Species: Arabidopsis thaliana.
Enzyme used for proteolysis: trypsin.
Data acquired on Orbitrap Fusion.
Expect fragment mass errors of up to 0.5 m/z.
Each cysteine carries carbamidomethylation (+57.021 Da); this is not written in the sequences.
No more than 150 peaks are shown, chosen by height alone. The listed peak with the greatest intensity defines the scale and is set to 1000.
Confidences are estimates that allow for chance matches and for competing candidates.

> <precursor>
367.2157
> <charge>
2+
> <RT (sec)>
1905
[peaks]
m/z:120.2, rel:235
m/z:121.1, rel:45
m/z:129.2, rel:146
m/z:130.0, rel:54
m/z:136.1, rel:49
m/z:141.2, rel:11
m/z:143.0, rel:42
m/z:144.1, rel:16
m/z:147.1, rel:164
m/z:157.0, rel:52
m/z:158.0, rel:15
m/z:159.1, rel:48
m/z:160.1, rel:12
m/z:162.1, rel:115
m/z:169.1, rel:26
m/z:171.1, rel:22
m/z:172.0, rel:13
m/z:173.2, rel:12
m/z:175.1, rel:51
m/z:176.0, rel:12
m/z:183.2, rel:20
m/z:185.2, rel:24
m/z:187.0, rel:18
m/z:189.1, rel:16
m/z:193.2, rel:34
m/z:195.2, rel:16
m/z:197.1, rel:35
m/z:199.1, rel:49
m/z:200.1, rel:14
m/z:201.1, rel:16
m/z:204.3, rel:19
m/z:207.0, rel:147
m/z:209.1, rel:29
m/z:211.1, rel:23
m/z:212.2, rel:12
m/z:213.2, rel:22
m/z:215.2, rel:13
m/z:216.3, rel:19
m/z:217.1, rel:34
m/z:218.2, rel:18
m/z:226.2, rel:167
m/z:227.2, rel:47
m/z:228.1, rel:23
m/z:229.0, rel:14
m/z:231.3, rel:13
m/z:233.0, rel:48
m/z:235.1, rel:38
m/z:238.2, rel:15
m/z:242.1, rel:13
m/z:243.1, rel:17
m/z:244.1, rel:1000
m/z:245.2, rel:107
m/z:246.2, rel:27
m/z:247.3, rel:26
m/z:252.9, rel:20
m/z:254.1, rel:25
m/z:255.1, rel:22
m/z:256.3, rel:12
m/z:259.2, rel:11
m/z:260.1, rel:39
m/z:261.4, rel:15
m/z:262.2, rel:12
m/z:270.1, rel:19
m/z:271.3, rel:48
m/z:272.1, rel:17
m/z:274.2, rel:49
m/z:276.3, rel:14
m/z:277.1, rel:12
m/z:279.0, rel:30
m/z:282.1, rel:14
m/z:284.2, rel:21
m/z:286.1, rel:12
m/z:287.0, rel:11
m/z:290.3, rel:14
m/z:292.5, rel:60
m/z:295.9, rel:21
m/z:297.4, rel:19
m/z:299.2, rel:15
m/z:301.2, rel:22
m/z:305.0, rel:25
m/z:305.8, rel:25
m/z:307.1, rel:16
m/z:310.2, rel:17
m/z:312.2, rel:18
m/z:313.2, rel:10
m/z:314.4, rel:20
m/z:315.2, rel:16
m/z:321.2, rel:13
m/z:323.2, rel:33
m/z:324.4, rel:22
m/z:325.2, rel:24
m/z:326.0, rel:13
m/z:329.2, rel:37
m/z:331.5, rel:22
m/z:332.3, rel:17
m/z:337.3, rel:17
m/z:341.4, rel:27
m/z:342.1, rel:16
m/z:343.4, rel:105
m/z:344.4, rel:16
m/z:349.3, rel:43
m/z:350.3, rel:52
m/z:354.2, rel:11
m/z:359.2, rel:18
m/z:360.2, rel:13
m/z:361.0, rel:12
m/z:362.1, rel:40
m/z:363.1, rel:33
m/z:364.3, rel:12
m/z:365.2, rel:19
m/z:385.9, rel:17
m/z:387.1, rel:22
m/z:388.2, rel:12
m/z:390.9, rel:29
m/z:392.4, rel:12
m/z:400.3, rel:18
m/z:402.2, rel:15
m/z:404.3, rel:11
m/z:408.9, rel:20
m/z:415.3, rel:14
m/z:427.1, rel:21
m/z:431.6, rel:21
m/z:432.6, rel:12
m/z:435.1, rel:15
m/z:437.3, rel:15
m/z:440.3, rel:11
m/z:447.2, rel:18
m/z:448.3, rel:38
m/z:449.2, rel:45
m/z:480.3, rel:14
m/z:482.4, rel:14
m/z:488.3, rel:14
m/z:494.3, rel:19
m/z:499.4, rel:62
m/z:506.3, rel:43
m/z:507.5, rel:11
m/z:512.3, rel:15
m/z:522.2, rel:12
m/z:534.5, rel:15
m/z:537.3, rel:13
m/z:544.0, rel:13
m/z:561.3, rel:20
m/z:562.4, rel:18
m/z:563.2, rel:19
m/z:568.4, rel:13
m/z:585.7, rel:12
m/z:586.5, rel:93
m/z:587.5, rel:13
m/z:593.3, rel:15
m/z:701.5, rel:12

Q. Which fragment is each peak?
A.
ion	m/z
y1 +K	147.1
y2 +P	244.1
y3 +V	343.4
y5 +GV	499.4
y6 +S	586.5
b2 +FS	235.1
y1-H2O	129.2
y2-H2O	226.2
b2-H2O	217.1
b3-H2O	274.2
a2	207.0
y6 13C	587.5

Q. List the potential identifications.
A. FSGVVPK (probable)